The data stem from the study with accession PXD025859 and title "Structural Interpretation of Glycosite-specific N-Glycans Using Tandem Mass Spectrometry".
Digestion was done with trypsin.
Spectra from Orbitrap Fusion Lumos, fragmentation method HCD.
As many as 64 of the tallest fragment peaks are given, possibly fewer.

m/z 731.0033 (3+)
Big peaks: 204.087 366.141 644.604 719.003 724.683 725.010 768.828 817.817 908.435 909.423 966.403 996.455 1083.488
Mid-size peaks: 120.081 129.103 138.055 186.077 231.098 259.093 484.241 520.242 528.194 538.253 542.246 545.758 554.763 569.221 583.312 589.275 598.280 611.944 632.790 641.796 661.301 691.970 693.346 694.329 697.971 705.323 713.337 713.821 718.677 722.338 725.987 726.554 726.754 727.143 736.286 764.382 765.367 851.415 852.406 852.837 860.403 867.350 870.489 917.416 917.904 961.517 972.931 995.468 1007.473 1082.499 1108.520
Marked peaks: 694.329 = y6; 765.367 = y7 +A; 852.406 = y8 +S; 909.423 = y9 +G; 996.455 = y10 +S; 1083.488 = y11 +S; 542.246 = y11^2+; 860.403 = b8; 1007.473 = b9 +F; 1108.520 = b10 +T; 554.763 = b10^2+; 598.280 = b11^2+ +S; 641.796 = b12^2+ +S; 713.821 = b14^2+ +GS; 129.103 = y1-H2O; 545.758 = b10-H2O^2+; 589.275 = b11-H2O^2+; 632.790 = b12-H2O^2+; 661.301 = b13-H2O^2+; 120.081 = immonium F
Proposed peptide: TKSEN(deam)GLEFTSSGSAN(deam)TETTK
ID confidence: 80%
Alternative assignments: other - 20%